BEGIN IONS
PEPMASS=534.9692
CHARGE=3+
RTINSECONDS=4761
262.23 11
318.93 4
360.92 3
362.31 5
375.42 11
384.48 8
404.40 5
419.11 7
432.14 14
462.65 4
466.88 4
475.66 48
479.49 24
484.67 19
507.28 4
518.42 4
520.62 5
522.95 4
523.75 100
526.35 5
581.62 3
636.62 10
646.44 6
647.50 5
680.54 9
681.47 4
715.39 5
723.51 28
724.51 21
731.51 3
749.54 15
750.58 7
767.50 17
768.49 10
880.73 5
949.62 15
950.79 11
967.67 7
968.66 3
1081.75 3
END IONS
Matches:
#1 [TMTpro]-VEFSISLPNHR | 0.99
Calculated mass: 1601.8850 Da | Error: +0.5 ppm | Explained intensity: 55% | Protein's organism: Mus musculus | Measured neutral mass: 1601.886 Da
Fragment assignments:
ion	m/z
y4++	262.23
y5 +L	636.62
y5++	318.93
y6 +S	723.51
y6++	362.31
y7++ +I	419.11
y8++ +S	462.65
b1 +[TMTpro]-V	404.40
b3 +EF	680.54
b4 +S	767.50
b5 +I	880.73
b6 +S	967.67
b6++	484.67
b9++ +LPN	646.44
b4-H2O	749.54
b5-H2O++	432.14
b6-H2O	949.62
b6-H2O++	475.66
b3 M+1	681.47
b4-H2O M+1	750.58
b4 M+1	768.49
b6-H2O M+1	950.79
b6 M+1	968.66

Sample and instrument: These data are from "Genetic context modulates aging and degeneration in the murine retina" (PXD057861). Taxon: Mus musculus. Conditions of this sample: material: retina; mixed conditions: nine mouse strains at 4, 12 and 18 months, both sexes, plus pooled carrier channel. Digested with trypsin. Measured on Orbitrap Eclipse (CID). Expect fragment mass errors of up to 0.5 m/z.